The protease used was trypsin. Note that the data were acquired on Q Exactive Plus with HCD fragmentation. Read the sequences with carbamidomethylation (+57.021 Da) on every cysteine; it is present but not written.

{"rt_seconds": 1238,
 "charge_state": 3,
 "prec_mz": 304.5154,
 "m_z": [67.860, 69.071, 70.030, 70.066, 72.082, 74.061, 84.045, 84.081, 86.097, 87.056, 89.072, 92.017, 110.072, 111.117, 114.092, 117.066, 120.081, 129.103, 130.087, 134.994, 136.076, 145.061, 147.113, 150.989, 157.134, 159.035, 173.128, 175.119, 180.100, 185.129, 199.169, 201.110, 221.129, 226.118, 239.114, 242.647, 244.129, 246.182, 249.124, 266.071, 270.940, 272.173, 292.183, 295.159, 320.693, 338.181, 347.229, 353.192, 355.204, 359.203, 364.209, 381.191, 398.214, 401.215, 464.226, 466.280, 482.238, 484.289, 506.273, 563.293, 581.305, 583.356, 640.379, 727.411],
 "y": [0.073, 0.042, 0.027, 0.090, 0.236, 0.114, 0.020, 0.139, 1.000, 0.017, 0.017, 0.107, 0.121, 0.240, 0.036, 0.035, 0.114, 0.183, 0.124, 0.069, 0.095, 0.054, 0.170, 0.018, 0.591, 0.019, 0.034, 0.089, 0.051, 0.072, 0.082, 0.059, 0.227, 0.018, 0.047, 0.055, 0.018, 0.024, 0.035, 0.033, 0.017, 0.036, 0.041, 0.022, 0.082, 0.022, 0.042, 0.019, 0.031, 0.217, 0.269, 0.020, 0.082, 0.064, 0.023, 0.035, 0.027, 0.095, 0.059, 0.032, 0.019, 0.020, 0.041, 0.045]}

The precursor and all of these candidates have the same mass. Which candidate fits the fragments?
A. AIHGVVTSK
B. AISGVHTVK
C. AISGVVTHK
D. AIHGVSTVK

Answer: B

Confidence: near certain
Fragment matches:
ion	m/z
Imm-V	72.082
y1^2	74.061
Imm-K-NH3	84.081
Imm-L/I	86.097
Imm-H	110.072
internal-SG-CO	117.066
y1-H2O	129.103
y1-NH3	130.087
internal-SG	145.061
y1	147.113
a2	157.134
b2	185.129
internal-SGV-H2O	226.118
internal-HT	239.114
y4^2	242.647
internal-SGV	244.129
y2	246.182
y5^2	292.183
y6^2	320.693
internal-VHT	338.181
y3	347.229
y7-H2O^2	355.204
y7^2	364.209
internal-SGVH	381.191
y4-H2O	466.280
y4	484.289
y5	583.356
y6	640.379
y7	727.411